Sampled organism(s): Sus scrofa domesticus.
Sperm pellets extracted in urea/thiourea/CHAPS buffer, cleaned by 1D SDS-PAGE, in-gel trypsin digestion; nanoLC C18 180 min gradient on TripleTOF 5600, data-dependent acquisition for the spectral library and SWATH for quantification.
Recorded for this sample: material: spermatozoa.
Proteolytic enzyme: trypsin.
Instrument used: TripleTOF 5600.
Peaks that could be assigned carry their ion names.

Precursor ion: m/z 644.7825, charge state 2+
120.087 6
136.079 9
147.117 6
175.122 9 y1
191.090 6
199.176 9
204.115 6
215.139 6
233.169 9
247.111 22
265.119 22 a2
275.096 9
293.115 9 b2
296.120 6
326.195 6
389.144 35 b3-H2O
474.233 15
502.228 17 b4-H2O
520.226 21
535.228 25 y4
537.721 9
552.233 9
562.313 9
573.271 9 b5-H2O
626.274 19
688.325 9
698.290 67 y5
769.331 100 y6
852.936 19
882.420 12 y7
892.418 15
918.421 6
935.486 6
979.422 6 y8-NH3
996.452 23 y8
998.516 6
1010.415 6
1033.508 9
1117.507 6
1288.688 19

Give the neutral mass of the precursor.
1287.550 Da, where the mass equals 2 times (m/z − 1.00728).

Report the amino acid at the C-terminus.
Residue: arginine (R).

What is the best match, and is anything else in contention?
* EYNLAYAC[Carbamidomethyl]ER (99%)

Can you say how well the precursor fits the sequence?
A theoretical m/z of 644.7850 puts the error at -3.8 ppm.

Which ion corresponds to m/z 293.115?
Identity of m/z 293.115: b2 - the first 2 residues (EY), charge 1+.